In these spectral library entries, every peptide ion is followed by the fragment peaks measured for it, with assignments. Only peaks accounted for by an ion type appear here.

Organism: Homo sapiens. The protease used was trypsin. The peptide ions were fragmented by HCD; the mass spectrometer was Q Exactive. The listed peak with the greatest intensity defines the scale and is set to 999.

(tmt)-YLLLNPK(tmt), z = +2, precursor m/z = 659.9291
846.53, 96 <b5>;
732.49, 91 <b4>;
700.46, 69 <y4>;
619.40, 181 <b3>;
587.37, 85 <y3>;
506.32, 205 <b2>;
473.33, 569 <y2>;
393.23, 183 <b1>;
376.28, 429 <y1>;
365.24, 87 <a1>;
230.17, 999 <intact tag>;
136.08, 132 <immonium Y>
Reliability: 98%